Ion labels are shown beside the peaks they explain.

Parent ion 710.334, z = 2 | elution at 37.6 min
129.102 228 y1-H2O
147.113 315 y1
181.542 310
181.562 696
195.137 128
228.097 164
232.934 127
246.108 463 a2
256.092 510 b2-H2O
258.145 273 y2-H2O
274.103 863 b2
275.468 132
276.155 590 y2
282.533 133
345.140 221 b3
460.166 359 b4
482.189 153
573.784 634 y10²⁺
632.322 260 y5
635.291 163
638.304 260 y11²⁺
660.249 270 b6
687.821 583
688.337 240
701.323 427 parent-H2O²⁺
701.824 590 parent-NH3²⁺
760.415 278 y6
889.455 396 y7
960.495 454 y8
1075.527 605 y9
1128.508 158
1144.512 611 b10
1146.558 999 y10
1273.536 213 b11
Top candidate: [+57.0215]-SEADAEKNLEEK
Confidence: high, 85%
Intensity explained: 77%; Bond coverage: 9 of 11; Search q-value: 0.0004; Protein match: Nucleolin (Ncl, P09405); Protein positions: 440-451; Order taken from the database: N8-E10

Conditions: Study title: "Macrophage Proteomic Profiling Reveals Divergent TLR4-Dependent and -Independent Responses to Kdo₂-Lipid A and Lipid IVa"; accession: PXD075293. Organism of origin: Mus musculus. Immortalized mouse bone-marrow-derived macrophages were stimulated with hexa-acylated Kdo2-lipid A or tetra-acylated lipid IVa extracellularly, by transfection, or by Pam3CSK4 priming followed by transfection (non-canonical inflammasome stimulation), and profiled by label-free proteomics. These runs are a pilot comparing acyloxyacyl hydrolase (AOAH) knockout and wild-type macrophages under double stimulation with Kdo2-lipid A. Urea lysis, TCEP reduction, iodoacetamide alkylation, overnight trypsin digestion, C18 ZipTip desalting; nano-LC C18 50 cm column, 190 min gradient, Orbitrap Fusion Eclipse, positive mode, data-dependent HCD, label-free. Sample details: strain: immortalized bone-marrow-derived macrophages (iBMDM); material: cells; genotype: wild type; treatment: Pam3CSK4 priming then transfected Kdo2-lipid A (double stimulation); time: 6 h priming then 24 h transfection. Proteins were cut into peptides with trypsin. Fragmentation type: HCD.